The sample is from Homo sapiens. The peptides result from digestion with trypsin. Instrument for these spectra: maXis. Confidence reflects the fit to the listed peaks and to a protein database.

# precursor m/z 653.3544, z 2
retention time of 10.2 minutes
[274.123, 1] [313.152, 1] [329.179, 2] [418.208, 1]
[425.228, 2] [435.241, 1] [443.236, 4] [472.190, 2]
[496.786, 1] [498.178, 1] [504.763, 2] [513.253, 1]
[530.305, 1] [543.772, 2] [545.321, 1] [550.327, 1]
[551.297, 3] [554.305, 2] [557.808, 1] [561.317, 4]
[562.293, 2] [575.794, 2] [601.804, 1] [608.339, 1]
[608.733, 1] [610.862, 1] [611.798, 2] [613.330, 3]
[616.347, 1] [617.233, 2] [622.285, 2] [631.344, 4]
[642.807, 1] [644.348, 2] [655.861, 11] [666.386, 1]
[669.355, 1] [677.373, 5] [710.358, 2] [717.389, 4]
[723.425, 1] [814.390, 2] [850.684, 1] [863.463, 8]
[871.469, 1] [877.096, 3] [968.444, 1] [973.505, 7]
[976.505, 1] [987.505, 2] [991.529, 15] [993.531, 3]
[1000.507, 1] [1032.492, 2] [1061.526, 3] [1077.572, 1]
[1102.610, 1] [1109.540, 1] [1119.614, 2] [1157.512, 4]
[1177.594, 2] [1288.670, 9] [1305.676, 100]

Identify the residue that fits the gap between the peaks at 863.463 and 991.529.
The gap equals 128.066 and corresponds to glutamine (Q), which has a residue mass of 128.059.

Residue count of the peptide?
The peptide has 10 residues.

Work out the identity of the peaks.
435.241 y3, 677.373 y5, 863.463 y7, 991.529 y8, 1119.614 y9, 443.236 b3, 871.469 b7, 418.208 y3-NH3, 973.505 y8-H2O, 1102.610 y9-NH3, 551.297 y9-H2O++, 425.228 b3-H2O, 513.253 b4-NH3, 644.348 precursor-H2O++

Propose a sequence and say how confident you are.
* WKQSVELC[Carbamidomethyl]KK	confident

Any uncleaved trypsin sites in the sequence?
2, on the C-terminal side of K2 and K9.

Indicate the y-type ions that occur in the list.
y3, y5, y7, y8 and y9.